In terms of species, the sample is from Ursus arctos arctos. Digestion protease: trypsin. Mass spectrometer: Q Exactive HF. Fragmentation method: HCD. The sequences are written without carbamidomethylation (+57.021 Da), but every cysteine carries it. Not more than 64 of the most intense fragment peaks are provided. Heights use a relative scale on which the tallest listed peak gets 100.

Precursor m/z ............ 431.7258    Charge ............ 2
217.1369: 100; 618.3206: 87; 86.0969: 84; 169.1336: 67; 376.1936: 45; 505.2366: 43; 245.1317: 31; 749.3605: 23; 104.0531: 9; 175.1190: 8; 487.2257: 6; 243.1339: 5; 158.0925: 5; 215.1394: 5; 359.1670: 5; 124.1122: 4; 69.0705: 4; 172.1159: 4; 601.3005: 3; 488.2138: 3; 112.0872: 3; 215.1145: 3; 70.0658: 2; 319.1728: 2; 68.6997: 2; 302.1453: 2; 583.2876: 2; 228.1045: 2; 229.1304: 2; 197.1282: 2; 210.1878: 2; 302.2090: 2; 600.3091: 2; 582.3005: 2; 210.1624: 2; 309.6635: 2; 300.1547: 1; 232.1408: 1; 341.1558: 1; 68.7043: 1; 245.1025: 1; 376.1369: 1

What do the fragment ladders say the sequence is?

The precursor at m/z 431.7258, charge 2+, has a neutral mass of 861.437 Da.

y series, C-terminal residue first, counted from water plus a proton (19.018):
y1 175.1190: +156.1012 = R
y2 232.1408: +57.0218 = G
y3 319.1728: +87.0320 = S
y4 376.1936: +57.0208 = G
y5 505.2366: +129.0430 = E
y6 618.3206: +113.0840 = L/I
y7 749.3605: +131.0399 = M
Gap between the last y ion and the whole peptide (MH+): 113.08 = L/I

Spectrum assigned to IMLEGSGR (calc. 861.438 Da). The ladders do not distinguish L from I.

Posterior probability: 99%
Peak assignments: a2 at 217.1369, y6 at 618.3206, imm. L/I at 86.0969, y4 at 376.1936, y5 at 505.2366, b2 at 245.1317, y7 at 749.3605, imm. M at 104.0531, y1 at 175.1190, y5-H2O at 487.2257, internal LE at 243.1339, y1-NH3 at 158.0925, internal LE-CO at 215.1394, y4-NH3 at 359.1670, y5-NH3 at 488.2138, imm. R-NH3 at 112.0872, y2-NH3 at 215.1145, y3 at 319.1728, y3-NH3 at 302.1453, y6-H2O at 600.3091, y6^2+ at 309.6635, internal LEG at 300.1547, y2 at 232.1408